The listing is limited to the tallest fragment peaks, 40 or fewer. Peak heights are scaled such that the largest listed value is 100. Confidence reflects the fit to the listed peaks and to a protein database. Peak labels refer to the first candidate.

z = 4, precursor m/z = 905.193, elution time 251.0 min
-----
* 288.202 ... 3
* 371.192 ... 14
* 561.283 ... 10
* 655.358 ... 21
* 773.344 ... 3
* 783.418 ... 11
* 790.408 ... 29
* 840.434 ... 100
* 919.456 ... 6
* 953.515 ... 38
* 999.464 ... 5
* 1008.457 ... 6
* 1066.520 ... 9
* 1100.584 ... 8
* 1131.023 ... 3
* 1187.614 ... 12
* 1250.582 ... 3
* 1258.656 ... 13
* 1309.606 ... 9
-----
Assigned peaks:
288.202,y2
655.358,y5
783.418,y6
840.434,y7
953.515,y8
1100.584,y9
1187.614,y10
1258.656,y11
371.192,b3
773.344,b6
1008.457,b16++
999.464,b16-H2O++
1250.582,b21-NH3++
Peptide call: LEQWDTPYNLYHEPQTPFVASFIGQGYFIR via the M+1 peak (90%)
Molecular formula: C172H238N40O47
Calculated monoisotopic mass: 3615.7463 Da
Explained intensity: 78%
Observed mass: 3616.743 Da (M+1 peak)

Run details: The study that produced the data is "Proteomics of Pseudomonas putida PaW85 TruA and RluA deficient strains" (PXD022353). The specimen is from Pseudomonas putida KT2440. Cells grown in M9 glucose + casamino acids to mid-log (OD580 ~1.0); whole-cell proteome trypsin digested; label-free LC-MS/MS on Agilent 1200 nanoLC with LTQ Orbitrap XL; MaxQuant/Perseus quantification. Sample details: strain: PaW85 (KT2440 isogenic); material: whole cells; genotype: truA deletion; medium: M9 glucose + casamino acids; time: mid-log phase. Protein digestion was performed with trypsin. For these measurements the instrument was LTQ Orbitrap XL.